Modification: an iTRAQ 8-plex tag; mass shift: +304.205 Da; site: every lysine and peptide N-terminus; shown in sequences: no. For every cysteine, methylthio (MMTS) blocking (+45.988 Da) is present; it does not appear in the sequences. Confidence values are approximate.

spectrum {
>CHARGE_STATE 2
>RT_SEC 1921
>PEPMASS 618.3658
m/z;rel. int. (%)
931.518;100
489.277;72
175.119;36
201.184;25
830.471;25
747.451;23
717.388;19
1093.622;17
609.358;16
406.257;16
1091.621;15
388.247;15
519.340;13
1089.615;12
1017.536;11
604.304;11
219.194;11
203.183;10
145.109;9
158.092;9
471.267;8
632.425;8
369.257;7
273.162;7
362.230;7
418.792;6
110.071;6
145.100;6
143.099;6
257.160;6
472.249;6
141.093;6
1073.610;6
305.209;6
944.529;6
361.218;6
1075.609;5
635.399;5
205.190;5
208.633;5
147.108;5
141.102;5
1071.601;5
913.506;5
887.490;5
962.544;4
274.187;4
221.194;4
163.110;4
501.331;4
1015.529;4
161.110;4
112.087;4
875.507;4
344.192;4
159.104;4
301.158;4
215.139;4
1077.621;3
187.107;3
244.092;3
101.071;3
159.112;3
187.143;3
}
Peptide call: TILDQSVR (very strong, 99%)
Mods: only the fixed ones | Molecular formula: C46[13C]7H94N15[15N]O17 | Error: -1.4 ppm | Share of listed intensity explained: 46% | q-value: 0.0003 | Neutral mass: 1234.717 Da | Order not shown by the fragments: none
Labelled peaks: immonium Q at 101.07, immonium R-NH3 at 112.09, y1-NH3 at 158.09, int. SV-CO at 159.11, y1 at 175.12, int. SV at 187.11, int. DQ at 244.09, y2-NH3 at 257.16, y2 at 274.19, y3-NH3 at 344.19, y3 at 361.22, b1 at 406.26, y4-H2O at 471.27, y4-NH3 at 472.25, y4 at 489.28, b2-H2O at 501.33, b2 at 519.34, y5 at 604.30, precursor-H2O++ at 609.36, b3 at 632.43, y6 at 717.39, b4 at 747.45, y7 at 830.47, b5 at 875.51, b6-H2O at 944.53, b6 at 962.54

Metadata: Sample species: Triticum aestivum. Flag leaf protein extracted in SDS buffer, chloroform/methanol precipitated, trypsin digested, reduced/alkylated (TCEP/MMTS), iTRAQ 8-plex labelled and pooled; high-pH C18 fractionation into 12 fractions; nanoLC C18 on Q Exactive HF, data-dependent MS/MS. Sample details: strain: near-isogenic line pair qDSI.4B.1-8; material: flag leaf; time: 7 days after anthesis; fraction: 8. The peptides come from proteins digested with trypsin. Tandem mass spectra were obtained on Q Exactive HF.